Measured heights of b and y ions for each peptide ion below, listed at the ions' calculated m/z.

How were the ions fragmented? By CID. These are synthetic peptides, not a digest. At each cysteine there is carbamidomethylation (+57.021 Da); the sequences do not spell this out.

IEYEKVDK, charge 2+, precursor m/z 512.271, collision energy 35
243.134=26 (b2)
262.140=3 (y2)
361.208=5 (y3)
391.208=18 (y6^2)
406.197=3 (b3)
455.729=14 (y7^2)
489.303=9 (y4)
535.240=3 (b4)
618.346=10 (y5)
663.335=1 (b5)
762.403=4 (b6)
781.409=100 (y6)
877.430=12 (b7)
910.452=15 (y7)

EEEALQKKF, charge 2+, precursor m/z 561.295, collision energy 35
166.086=13 (y1)
259.092=19 (b2)
294.181=53 (y2)
332.213=6 (y5^2)
367.732=75 (y6^2)
388.135=13 (b3)
414.709=6 (b7^2)
422.276=53 (y3)
432.253=98 (y7^2)
459.172=11 (b4)
478.756=100 (b8^2)
496.774=75 (y8^2)
550.335=38 (y4)
572.256=11 (b5)
663.419=49 (y5)
700.315=19 (b6)
734.456=64 (y6)
828.410=15 (b7)
863.499=45 (y7)
956.505=23 (b8)

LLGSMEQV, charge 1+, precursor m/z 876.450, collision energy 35
284.197=1 (b3)
371.229=5 (b4)
375.187=5 (y3)
502.269=11 (b5)
506.228=10 (y4)
593.260=9 (y5)
631.312=35 (b6)
650.281=30 (y6)
759.371=100 (b7)
763.365=9 (y7)

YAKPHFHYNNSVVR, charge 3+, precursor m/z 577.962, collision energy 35
175.119=1 (y1)
235.108=7 (b2)
363.203=2 (b3)
373.256=2 (y3)
426.222=2 (y7^2)
441.224=6 (b7^2)
460.288=3 (y4)
494.752=10 (y8^2)
522.756=6 (b8^2)
568.286=14 (y9^2)
597.314=3 (b5)
636.815=12 (y10^2)
685.342=100 (y11^2)
688.374=11 (y6)
729.849=2 (b12^2)
744.383=4 (b6)
749.389=23 (y12^2)
779.383=3 (b13^2)
784.908=11 (y13^2)
851.437=12 (y7)
881.442=2 (b7)
988.496=4 (y8)
1135.564=4 (y9)

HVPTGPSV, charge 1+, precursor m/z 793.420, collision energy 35
302.171=2 (y3)
359.193=4 (y4)
460.240=1 (y5)
492.257=2 (b5)
557.293=100 (y6)
656.361=5 (y7)
676.341=2 (b7)

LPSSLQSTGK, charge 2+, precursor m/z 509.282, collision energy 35
204.134=1 (y2)
211.144=7 (b2)
298.176=2 (b3)
305.182=2 (y3)
392.214=5 (y4)
404.214=2 (y8^2)
452.740=100 (y9^2)
498.292=2 (b5)
520.273=6 (y5)
626.351=3 (b6)
633.357=4 (y6)
720.389=6 (y7)
807.421=32 (y8)
814.430=1 (b8)
871.452=1 (b9)
904.473=8 (y9)

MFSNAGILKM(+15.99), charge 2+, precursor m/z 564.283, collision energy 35
166.053=11 (y1)
279.116=33 (b2)
294.148=28 (y2)
366.148=8 (b3)
407.232=43 (y3)
425.229=10 (y8^2)
480.191=7 (b4)
481.760=9 (b9^2)
498.763=15 (y9^2)
520.316=13 (y4)
551.228=20 (b5)
577.338=41 (y5)
608.250=2 (b6)
648.375=16 (y6)
721.334=13 (b7)
762.418=14 (y7)
834.418=16 (b8)
849.450=100 (y8)
962.513=29 (b9)
996.518=13 (y9)

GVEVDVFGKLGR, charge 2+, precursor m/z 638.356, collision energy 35
232.140=5 (y2)
286.140=14 (b3)
339.208=4 (y6^2)
345.224=13 (y3)
385.208=6 (b4)
388.742=9 (y7^2)
446.256=9 (y8^2)
466.248=2 (b9^2)
473.319=30 (y4)
495.790=49 (y9^2)
500.235=15 (b5)
522.790=7 (b10^2)
530.341=46 (y5)
551.301=20 (b11^2)
560.311=68 (y10^2)
599.304=23 (b6)
609.846=15 (y11^2)
677.409=72 (y6)
746.372=8 (b7)
776.478=39 (y7)
803.393=3 (b8)
891.505=100 (y8)
931.488=3 (b9)
990.573=22 (y9)
1044.572=8 (b10)
1101.594=4 (b11)
1119.616=10 (y10)